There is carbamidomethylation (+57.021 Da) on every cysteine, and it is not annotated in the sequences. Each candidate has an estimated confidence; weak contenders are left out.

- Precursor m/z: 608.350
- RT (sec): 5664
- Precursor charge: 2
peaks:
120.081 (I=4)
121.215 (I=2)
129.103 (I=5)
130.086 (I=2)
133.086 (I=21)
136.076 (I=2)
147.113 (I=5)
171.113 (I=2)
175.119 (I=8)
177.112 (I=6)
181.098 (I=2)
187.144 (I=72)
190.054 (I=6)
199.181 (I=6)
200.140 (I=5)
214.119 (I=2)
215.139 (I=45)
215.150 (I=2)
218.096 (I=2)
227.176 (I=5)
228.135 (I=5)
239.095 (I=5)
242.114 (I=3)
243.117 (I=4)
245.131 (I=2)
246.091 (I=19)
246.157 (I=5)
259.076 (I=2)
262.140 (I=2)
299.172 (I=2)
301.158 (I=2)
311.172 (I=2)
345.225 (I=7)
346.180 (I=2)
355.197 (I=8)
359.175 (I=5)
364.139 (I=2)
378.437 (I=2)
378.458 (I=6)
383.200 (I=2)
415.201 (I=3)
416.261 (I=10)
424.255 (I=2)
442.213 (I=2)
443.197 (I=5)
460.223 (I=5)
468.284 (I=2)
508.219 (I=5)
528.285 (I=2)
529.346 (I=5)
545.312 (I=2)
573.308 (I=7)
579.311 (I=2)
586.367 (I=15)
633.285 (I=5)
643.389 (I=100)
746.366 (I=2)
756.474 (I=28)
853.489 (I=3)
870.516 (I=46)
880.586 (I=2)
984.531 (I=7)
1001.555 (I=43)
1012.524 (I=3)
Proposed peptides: {"TLMNLGGLAVAR": "99%"}
Mods: none
Formula: C52H94N16O15S
Theoretical neutral mass: 1214.6805 Da
Cleavages seen: 10 of 11
From protein: Transgelin-2 (TAGLN2, P37802)
Organism: Homo sapiens
Residues the ladder does not order: T1-L2
Explained peaks:
643.389: y_7
187.144: a_2
870.516: y_9
215.139: b_2
1001.555: y_10
756.474: y_8
246.091: int(MN)
586.367: y_6
416.261: y_4
175.119: y_1
984.531: y_10-NH3
345.225: y_3
573.308: b_5
460.223: b_4
359.175: int(LMN)
529.346: y_5
228.135: int(NL)
200.140: int(NL-CO)
246.157: y_2
443.197: b_4-NH3
853.489: y_9-NH3
346.180: b_3
218.096: int(MN-CO)
442.213: b_4-H2O
171.113: int(LG)
299.172: int(GGLA)
545.312: a_5
245.131: int(LM)

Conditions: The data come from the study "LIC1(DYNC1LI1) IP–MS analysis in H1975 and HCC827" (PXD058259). The sample under study is from Homo sapiens. Experimental condition: strain: NCI-H1975; material: cell lysate immunoprecipitate; extract: anti-V5 immunoprecipitation, in-gel digest. Cleaved with trypsin. Fragmented using HCD.